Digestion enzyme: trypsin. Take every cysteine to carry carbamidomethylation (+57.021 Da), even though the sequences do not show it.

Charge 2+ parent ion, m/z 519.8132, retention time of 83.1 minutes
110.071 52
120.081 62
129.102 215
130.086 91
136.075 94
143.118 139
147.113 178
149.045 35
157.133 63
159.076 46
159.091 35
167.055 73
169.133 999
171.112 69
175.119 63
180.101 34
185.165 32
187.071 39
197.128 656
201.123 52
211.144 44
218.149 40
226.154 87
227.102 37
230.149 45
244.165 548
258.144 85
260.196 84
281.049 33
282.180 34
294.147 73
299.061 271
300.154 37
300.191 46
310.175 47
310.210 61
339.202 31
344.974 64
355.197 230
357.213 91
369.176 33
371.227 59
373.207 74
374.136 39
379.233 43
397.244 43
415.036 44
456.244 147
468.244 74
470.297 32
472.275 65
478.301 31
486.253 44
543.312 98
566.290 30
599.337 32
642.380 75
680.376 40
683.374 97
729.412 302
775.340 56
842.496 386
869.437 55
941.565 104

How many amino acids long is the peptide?
10 residues long.

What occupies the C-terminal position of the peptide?
K, that is, lysine.

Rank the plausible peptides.
PVISVAVEPK (99%)

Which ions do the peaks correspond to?
m/z 169.133: a2
m/z 197.128: b2
m/z 244.165: y2
m/z 842.496: y8
m/z 729.412: y7
m/z 355.197: y3-H2O
m/z 129.102: y1-H2O
m/z 147.113: y1
m/z 143.118: int. VA-CO
m/z 941.565: y9
m/z 543.312: y5
m/z 130.086: y1-NH3
m/z 357.213: int. SVAV
m/z 226.154: y2-H2O
m/z 258.144: int. SVA
m/z 642.380: y6
m/z 373.207: y3
m/z 171.112: int. VA
m/z 472.275: y4
m/z 310.210: b3
m/z 371.227: int. ISVA
m/z 201.123: int. IS
m/z 300.191: int. VIS
m/z 379.233: b4-H2O
m/z 397.244: b4
m/z 227.102: int. EP
m/z 300.154: int. AVE
m/z 282.180: int. VIS-H2O
m/z 478.301: b5-H2O

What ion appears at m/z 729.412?
That's y7 at m/z 729.412, in other words the last 7 residues (SVAVEPK), charge 1+.

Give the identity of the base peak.
m/z 169.133: a2, the first 2 residues (PV), charge 1+, minus CO.